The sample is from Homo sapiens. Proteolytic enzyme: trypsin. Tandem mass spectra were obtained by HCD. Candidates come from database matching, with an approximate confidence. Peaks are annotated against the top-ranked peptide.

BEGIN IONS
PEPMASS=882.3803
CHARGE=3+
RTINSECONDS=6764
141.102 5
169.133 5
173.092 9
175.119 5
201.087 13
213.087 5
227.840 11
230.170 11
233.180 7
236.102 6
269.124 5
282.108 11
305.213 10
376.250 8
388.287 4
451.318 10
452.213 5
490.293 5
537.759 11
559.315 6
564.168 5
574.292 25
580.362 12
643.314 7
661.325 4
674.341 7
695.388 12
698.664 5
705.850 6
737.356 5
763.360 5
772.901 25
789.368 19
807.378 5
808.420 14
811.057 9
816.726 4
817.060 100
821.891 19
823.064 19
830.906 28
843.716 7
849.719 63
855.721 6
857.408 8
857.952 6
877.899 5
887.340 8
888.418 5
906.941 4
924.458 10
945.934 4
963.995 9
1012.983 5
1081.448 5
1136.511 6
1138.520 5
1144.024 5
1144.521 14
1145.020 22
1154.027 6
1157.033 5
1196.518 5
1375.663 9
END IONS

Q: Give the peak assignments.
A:
- y1 +K[TMTpro], 451.32
- y2 +E, 580.36
- y3 +D, 695.39
- y5 +ND, 924.46
- b1 +[TMTpro]-A, 376.25
- b2 +N, 490.29
- b5 +S[Phospho]DD, 887.34
- y10-H3PO4, 1375.66
- y12-H3PO4²⁺, 830.91
- y13-H3PO4²⁺, 888.42
- y14-H3PO4²⁺, 945.93
- b3-H3PO4, 559.32
- b4-H3PO4, 674.34
- b5-H3PO4, 789.37
- b7-H3PO4²⁺, 537.76
- p-H3PO4³⁺, 849.72
- tag ion, 305.21

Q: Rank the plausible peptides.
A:
- [TMTpro]-ANS[Phospho]DDERPVAS[Phospho]DNDDEK[TMTpro] (prob. 0.99)